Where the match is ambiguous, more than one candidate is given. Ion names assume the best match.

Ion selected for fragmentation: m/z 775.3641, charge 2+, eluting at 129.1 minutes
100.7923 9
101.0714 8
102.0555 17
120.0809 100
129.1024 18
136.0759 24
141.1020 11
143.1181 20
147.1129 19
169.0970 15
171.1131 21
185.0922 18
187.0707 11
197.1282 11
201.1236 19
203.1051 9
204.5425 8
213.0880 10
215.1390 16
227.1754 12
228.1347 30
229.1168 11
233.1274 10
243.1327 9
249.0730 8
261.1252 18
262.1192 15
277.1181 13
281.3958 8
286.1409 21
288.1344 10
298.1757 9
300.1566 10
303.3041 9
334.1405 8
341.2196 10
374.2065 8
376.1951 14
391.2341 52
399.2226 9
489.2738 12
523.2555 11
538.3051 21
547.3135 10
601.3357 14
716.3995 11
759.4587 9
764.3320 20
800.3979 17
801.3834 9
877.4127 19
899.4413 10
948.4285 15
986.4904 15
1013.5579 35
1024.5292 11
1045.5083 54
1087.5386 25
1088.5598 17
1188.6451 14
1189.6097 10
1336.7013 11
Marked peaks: y1 +K = 147.1129; y3 +PF = 391.2341; y4 +F = 538.3051; y6 +FD = 800.3979; y8 +SV = 986.4904; y9 +T = 1087.5386; b2 +EG = 187.0707; b3 +F = 334.1405; y1-H2O = 129.1024; y3-NH3 = 374.2065; a1 = 102.0555; imm. F = 120.0809
Proposed sequence: EGFETSVFDFPFK
Certainty: almost certain, 99%
Chemical formula: C75H100N14O22
Monoisotopic mass: 1548.7137 Da
Matched intensity: 30%
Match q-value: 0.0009
Measured neutral mass: 1548.714 Da
Residues whose order the peaks leave open: E1-G2, S6-V7, F8-D9, P11-F12

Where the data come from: Digestion of the proteins employed trypsin. The technique used to fragment the peptides was HCD.